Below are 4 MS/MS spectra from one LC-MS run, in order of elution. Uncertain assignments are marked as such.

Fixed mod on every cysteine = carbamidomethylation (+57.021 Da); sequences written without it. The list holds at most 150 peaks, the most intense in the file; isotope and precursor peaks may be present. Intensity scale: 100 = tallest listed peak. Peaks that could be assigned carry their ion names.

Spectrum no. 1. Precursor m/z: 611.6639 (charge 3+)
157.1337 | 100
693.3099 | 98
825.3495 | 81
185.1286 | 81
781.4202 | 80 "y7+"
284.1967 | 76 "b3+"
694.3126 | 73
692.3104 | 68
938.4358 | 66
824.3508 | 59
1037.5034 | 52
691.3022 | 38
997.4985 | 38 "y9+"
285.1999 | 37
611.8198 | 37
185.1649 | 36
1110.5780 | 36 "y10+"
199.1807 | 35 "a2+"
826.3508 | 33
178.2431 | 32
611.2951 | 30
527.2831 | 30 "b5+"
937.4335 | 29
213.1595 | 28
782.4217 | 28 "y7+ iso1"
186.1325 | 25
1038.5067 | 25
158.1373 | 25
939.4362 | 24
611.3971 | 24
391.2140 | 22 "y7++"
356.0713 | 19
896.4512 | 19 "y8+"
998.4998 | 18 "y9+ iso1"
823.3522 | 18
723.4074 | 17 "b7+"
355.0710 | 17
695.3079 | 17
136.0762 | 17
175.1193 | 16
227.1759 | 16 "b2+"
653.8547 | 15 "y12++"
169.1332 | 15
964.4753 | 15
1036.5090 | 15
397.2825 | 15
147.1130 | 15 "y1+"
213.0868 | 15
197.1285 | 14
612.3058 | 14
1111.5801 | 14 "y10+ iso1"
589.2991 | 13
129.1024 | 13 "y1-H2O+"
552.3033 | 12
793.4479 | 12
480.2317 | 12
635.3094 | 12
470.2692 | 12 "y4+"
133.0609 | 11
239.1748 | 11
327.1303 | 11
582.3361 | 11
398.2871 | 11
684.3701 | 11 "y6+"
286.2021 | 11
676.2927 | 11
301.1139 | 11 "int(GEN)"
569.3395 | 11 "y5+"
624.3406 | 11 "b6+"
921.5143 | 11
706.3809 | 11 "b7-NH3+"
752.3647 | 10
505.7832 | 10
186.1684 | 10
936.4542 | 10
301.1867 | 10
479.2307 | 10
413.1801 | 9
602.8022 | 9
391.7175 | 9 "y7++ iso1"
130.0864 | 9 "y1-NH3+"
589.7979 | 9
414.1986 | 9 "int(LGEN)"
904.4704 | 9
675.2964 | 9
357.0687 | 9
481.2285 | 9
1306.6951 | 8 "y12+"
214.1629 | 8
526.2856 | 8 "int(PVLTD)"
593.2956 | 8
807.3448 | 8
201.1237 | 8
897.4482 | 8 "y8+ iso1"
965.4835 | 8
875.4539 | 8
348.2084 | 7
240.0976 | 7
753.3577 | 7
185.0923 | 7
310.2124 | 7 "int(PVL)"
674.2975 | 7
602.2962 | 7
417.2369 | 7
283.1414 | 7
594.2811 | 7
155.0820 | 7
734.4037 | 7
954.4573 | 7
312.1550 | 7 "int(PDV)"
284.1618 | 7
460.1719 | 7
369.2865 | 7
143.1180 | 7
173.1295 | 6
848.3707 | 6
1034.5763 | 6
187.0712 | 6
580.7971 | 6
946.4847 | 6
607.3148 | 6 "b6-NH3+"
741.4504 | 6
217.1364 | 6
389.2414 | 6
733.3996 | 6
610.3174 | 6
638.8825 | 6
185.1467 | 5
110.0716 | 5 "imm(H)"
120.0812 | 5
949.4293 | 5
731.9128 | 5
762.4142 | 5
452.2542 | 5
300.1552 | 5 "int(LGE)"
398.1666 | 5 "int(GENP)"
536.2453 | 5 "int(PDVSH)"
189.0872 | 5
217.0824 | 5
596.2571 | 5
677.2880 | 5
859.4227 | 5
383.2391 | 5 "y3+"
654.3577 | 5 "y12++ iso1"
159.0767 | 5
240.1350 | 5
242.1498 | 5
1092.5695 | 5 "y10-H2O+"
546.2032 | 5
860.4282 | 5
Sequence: ILGENPVLTDPDVSHVK (secure, 99%)
Elemental formula: C81H133N21O27 | Precursor error: +1.0 ppm | Explained intensity: 25% | Peptide ends: one end was not made by the enzyme | Order not shown by the fragments: E4-N5, H15-V16

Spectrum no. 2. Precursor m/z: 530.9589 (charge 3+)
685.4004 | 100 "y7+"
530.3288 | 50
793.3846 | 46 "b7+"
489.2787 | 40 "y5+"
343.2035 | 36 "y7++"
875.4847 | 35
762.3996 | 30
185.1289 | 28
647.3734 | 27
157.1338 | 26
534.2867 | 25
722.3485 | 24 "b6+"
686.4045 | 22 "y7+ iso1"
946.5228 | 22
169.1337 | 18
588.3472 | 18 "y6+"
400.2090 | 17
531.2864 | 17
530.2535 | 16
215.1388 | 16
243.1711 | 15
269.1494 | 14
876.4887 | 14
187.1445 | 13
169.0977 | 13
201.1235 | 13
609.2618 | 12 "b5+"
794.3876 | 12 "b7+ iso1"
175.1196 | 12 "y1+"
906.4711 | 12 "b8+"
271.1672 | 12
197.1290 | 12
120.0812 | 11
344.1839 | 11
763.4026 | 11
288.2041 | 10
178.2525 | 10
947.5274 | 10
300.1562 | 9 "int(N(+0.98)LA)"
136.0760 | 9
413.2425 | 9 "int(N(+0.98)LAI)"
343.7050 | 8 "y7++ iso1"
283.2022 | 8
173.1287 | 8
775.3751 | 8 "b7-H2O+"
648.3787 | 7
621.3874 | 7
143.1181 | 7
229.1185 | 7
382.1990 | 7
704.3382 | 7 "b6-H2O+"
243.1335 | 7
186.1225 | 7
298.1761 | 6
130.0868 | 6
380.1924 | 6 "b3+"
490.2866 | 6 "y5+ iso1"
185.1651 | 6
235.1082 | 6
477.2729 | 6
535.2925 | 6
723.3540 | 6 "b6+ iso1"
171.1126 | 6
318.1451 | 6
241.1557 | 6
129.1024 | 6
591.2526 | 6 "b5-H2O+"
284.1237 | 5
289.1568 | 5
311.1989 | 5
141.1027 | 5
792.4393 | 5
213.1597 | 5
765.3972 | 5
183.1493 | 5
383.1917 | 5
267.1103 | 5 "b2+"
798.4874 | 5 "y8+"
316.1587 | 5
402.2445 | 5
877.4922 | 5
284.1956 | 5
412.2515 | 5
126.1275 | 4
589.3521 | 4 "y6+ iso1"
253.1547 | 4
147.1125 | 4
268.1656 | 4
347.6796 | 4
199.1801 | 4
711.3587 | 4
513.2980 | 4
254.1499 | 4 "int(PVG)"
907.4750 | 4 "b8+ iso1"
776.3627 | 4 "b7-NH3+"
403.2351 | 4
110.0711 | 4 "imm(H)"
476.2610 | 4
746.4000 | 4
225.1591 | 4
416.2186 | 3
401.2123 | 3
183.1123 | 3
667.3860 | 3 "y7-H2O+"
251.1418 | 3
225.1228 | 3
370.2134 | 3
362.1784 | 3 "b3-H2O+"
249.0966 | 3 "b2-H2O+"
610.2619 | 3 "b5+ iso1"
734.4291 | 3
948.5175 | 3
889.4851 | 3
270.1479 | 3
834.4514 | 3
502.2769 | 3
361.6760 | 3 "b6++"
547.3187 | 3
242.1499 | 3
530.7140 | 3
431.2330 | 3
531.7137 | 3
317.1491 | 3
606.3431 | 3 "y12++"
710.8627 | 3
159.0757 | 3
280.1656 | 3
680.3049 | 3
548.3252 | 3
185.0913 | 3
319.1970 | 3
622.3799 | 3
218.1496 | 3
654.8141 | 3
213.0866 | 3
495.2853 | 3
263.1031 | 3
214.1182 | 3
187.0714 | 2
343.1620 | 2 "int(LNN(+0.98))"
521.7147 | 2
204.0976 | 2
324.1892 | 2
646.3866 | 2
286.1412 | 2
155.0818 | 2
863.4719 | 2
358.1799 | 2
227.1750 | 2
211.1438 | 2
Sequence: EHLNN(+0.98)LAIPVGSLGR (uncertain, 60%) / EHLN(+0.98)NLAIPVGSLGR (outside chance, 35%)
The fragments leave the site open.

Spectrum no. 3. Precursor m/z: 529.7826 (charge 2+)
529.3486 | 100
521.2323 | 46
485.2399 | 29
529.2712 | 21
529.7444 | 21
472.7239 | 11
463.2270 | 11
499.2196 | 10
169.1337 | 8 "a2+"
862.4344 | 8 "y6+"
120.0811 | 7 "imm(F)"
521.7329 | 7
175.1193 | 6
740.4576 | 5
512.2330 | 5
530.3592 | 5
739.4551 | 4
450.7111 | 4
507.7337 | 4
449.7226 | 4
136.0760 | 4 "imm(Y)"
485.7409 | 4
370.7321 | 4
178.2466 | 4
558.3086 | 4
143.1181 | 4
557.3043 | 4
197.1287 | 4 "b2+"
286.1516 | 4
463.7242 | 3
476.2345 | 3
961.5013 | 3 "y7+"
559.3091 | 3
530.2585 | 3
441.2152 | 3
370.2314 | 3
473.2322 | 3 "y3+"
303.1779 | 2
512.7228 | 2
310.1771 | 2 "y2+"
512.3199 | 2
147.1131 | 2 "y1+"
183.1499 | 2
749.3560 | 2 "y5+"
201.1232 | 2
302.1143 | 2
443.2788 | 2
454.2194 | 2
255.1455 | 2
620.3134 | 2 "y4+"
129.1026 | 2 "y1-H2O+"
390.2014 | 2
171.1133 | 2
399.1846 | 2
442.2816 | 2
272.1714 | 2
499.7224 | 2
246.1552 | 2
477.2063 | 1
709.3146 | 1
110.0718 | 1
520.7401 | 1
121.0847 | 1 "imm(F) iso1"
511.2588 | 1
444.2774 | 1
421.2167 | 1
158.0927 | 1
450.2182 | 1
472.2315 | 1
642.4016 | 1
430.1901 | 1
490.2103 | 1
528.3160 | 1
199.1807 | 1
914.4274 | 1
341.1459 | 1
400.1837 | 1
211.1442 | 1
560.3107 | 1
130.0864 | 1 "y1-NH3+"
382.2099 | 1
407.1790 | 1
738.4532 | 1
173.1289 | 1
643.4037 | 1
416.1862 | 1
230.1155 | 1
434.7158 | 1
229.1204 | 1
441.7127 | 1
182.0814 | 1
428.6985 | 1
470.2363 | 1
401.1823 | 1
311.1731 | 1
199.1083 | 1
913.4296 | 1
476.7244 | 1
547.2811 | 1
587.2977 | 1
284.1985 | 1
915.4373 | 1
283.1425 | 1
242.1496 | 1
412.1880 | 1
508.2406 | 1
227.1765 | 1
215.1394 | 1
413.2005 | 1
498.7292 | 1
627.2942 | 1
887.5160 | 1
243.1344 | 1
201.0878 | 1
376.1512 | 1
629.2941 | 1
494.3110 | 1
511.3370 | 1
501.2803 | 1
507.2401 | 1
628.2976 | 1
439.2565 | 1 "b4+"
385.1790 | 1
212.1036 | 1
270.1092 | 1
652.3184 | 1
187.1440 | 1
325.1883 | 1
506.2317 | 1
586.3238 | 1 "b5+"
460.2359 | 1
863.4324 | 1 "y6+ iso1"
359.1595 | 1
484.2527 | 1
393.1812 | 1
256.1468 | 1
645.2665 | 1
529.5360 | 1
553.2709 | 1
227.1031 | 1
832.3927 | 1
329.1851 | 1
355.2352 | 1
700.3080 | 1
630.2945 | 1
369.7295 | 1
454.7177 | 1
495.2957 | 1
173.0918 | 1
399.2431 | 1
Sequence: PVLEFYYK (probable, 95%)
Elemental formula: C54H75N9O13 | Precursor error: +2.1 ppm | Explained intensity: 10% | Order not shown by the fragments: none

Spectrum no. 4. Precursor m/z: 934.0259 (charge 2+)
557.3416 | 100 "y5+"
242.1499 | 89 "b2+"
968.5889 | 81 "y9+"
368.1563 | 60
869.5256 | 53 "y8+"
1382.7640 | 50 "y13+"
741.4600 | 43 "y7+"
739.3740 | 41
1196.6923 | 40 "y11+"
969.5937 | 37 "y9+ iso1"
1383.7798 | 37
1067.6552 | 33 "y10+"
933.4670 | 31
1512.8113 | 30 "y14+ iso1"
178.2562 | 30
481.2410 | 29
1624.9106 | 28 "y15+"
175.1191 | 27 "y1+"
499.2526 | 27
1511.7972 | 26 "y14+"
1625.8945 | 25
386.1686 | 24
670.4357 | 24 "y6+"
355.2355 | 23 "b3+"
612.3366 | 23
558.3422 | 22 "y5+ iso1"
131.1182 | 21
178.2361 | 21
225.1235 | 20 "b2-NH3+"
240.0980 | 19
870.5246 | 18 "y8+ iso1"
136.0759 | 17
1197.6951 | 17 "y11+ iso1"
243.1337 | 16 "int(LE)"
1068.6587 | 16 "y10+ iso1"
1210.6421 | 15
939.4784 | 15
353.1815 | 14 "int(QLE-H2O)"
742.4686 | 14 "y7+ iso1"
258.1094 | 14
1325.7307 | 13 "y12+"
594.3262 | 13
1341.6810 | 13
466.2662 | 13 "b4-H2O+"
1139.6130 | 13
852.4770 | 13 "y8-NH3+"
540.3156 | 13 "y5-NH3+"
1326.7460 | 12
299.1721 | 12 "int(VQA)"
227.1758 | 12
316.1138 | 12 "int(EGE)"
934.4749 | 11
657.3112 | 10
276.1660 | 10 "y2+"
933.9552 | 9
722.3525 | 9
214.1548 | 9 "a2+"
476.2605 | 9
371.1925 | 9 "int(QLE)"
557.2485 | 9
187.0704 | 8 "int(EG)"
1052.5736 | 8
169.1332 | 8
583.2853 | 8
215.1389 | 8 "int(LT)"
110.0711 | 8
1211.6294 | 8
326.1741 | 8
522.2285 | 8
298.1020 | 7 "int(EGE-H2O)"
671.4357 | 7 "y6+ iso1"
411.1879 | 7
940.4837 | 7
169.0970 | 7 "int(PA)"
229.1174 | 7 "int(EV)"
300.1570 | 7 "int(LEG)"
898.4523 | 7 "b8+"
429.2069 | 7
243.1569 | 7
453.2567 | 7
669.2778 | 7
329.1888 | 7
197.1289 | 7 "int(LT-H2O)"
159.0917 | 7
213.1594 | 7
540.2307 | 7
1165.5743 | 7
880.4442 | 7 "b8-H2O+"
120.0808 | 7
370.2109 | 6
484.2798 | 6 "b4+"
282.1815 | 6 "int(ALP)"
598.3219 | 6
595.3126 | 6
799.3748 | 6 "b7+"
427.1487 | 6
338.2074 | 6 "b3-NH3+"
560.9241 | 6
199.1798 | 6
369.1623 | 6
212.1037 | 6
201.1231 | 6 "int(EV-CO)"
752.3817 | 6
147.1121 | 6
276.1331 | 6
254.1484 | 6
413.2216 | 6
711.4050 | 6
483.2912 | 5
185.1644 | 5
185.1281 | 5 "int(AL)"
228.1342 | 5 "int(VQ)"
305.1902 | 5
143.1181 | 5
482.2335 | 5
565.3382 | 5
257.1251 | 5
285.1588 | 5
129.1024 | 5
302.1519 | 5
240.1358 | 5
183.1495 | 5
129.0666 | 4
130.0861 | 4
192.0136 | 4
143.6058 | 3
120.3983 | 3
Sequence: LQLEGEEVVQALPALTR picked at isotope +1 (secure, 99%)
Elemental formula: C82H140N22O27 | Explained intensity: 54% | Order not shown by the fragments: L1-Q2, P13-L15

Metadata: Taxon: Moorella thermoacetica ATCC 39073. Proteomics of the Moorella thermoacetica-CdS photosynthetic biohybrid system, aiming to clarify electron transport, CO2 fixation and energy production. Recorded for this sample: strain: ATCC 39073. Digestion enzyme: trypsin. Tandem mass spectra were obtained on Orbitrap Fusion Lumos by means of HCD fragmentation.